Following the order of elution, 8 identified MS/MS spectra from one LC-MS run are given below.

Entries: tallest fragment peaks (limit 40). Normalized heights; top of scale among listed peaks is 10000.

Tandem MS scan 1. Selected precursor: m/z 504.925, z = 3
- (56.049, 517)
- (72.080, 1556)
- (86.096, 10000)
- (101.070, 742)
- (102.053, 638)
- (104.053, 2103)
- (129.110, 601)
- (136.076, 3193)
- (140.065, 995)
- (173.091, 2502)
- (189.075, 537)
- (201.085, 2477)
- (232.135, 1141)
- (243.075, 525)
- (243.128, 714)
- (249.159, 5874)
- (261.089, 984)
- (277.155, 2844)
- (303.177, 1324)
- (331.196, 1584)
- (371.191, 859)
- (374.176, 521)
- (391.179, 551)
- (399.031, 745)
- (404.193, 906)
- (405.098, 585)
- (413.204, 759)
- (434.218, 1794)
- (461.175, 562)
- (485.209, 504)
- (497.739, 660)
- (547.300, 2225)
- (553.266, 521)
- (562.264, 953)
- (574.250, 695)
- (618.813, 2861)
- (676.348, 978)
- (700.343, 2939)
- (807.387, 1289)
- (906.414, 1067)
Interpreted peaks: 86.096 is imm L/I | 101.070 is imm Q | 136.076 is imm Y | 249.159 is a2 | 277.155 is b2 | 331.196 is y3 | 371.191 is int(IEQ) | 497.739 is y8 2+ | 553.266 is y9-H2O 2+ | 562.264 is y9 2+ | 618.813 is y10 2+ | 700.343 is y11 2+
Top hit: LYIEQYEKDPSK 90%

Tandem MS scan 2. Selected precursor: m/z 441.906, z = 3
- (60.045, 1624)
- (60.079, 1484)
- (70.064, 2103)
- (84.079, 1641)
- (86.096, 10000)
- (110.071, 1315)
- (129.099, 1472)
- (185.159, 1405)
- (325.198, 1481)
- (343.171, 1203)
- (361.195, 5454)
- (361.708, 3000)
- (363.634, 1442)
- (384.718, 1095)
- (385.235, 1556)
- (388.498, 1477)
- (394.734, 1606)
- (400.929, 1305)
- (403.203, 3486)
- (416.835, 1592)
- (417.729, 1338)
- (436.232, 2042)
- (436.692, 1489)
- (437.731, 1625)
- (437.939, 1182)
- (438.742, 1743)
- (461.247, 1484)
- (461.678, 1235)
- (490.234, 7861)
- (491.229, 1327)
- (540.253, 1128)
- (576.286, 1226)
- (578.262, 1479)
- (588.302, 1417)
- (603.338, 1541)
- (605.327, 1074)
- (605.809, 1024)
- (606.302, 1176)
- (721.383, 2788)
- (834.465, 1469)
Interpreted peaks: 60.045 is imm S | 86.096 is imm L/I | 110.071 is imm H | 361.195 is b6 2+ | 403.203 is y3 | 490.234 is y4 | 605.809 is y10 2+ | 721.383 is b6 | 834.465 is b7
Top hit: LLHELDISNNR 90%

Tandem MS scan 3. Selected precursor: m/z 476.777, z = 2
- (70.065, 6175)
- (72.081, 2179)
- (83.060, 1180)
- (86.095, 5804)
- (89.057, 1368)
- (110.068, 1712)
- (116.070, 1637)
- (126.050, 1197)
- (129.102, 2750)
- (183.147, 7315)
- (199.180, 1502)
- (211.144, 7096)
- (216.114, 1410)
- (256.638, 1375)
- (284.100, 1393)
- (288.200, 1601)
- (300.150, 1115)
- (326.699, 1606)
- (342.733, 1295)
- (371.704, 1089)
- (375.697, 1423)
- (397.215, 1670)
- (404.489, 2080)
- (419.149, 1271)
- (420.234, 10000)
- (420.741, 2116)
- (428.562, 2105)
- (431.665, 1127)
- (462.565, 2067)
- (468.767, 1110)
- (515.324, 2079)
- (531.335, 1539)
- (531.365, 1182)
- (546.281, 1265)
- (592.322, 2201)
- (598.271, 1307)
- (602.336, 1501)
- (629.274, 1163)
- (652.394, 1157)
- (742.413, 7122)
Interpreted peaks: 70.065 is imm P | 72.081 is imm V | 86.095 is imm L/I | 183.147 is a2 | 211.144 is b2 | 288.200 is y2 | 371.704 is y6 2+ | 420.234 is y7 2+ | 546.281 is y4 | 742.413 is y6
Top hit: LPPVEEIR 95%

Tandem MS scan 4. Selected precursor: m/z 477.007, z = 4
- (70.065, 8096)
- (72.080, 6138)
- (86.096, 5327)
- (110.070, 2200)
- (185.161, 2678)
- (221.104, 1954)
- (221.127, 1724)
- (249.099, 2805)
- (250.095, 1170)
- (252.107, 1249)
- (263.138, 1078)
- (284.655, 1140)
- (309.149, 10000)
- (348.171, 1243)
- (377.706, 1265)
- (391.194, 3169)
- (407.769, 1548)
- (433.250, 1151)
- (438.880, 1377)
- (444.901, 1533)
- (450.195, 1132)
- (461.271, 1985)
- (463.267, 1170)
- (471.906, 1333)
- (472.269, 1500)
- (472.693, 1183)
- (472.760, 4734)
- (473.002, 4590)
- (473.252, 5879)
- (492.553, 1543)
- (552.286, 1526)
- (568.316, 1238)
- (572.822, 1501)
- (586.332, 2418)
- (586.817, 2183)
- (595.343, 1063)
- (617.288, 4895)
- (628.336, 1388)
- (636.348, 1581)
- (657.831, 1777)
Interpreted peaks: 70.065 is imm P | 72.080 is imm V | 86.096 is imm L/I | 110.070 is imm H | 249.099 is b2-NH3 | 252.107 is y4-NH3 2+ | 309.149 is y5 2+ | 348.171 is b3-NH3 | 391.194 is y3 | 552.286 is y9 2+ | 586.332 is b10-H2O 2+ | 586.817 is b10-NH3 2+ | 617.288 is y5 | 636.348 is b11-NH3 2+ | 657.831 is y11 2+
Top hit: QHVILPNHIHVPESER 90%

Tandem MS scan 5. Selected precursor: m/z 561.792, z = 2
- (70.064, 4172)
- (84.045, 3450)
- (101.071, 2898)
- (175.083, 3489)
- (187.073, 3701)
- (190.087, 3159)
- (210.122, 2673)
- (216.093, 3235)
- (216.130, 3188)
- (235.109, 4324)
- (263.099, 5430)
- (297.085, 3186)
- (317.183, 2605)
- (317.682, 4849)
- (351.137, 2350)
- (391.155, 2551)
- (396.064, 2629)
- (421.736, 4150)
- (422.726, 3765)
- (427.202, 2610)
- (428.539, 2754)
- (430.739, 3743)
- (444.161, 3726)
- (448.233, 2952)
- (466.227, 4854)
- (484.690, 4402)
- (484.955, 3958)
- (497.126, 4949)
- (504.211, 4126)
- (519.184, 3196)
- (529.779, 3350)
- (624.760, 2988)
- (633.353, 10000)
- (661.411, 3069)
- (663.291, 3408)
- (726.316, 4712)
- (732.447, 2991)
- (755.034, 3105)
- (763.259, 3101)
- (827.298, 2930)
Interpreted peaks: 101.071 is imm Q | 263.099 is b2 | 391.155 is b3 | 421.736 is y8-H2O 2+ | 430.739 is y8 2+
Top hit: DFQVSAQSLK 90%

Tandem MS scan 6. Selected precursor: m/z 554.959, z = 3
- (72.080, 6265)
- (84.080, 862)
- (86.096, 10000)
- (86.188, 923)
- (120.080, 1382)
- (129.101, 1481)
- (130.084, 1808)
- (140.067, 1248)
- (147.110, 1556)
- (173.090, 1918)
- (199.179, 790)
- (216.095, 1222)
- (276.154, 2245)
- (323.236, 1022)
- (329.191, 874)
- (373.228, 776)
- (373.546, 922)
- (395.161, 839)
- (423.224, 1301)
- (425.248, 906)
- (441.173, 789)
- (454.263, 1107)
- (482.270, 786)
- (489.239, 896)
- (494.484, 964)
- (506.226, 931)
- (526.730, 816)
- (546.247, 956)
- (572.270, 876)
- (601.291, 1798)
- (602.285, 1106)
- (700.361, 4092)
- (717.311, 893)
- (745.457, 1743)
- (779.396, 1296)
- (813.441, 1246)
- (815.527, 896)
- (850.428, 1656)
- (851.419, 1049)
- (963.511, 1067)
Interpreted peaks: 72.080 is imm V | 84.080 is imm K-NH3 | 86.096 is imm L/I | 120.080 is imm F | 129.101 is y1-H2O | 130.084 is y1-NH3 | 147.110 is y1 | 216.095 is int(GTG) | 276.154 is y2 | 423.224 is y3 | 601.291 is b7 | 700.361 is b8 | 779.396 is y6 | 813.441 is b9 | 850.428 is y7 | 963.511 is y8
Top hit: KADGTGAVIAEQVFEK 90%

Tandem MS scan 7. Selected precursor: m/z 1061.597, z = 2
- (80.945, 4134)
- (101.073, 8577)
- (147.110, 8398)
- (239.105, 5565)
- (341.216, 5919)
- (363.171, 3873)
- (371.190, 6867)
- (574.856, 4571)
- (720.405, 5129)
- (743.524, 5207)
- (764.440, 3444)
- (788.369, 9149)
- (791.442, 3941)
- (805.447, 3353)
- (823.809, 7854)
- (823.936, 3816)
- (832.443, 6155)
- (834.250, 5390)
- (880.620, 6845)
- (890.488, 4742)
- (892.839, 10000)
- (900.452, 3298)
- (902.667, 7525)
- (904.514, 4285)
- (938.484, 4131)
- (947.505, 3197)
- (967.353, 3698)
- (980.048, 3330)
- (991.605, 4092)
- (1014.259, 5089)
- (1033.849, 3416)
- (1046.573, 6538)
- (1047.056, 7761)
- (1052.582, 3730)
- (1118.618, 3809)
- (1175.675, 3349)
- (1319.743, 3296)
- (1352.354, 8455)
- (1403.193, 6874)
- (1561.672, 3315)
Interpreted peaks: 147.110 is y1 | 341.216 is b3 | 371.190 is int(QIE) | 720.405 is b6 | 791.442 is b7 | 890.488 is y9 | 904.514 is b8 | 947.505 is y10 | 980.048 is b20-NH3 2+ | 1046.573 is y11 | 1052.582 is precursor-H2O 2+ | 1175.675 is b11 | 1319.743 is b13
Top hit: LVQIEHALTAVGSGQTSLGIK 90%

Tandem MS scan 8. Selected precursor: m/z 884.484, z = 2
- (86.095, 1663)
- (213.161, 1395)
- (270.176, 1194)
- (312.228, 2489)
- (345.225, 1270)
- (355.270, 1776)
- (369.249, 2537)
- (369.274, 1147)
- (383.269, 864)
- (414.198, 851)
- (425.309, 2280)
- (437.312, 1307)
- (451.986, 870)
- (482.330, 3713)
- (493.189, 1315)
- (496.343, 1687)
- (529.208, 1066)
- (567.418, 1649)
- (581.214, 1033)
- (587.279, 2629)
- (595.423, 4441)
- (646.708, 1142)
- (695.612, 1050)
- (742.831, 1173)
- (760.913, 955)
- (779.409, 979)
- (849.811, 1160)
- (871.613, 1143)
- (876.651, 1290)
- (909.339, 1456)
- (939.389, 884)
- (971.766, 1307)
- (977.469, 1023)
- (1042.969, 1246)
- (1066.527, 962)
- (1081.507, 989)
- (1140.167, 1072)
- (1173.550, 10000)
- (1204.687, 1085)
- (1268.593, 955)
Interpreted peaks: 86.095 is imm L/I | 213.161 is b2 | 312.228 is b3 | 345.225 is y3 | 369.249 is int(VVLG) | 425.309 is b4 | 482.330 is b5 | 567.418 is a6 | 587.279 is y10 2+ | 595.423 is b6 | 1173.550 is y10
Top hit: LVVLGIPWDVDTDGLR 90%

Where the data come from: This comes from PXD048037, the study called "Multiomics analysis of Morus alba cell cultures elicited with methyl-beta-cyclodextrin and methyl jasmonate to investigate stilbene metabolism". Biological source: Morus alba. Sample conditions: material: suspension culture cells; extract: total protein, phenol extraction, tryptic digest. The protein sample was treated with trypsin for digestion. Spectra were recorded on 6550 iFunnel Q-TOF LC/MS using CID fragmentation.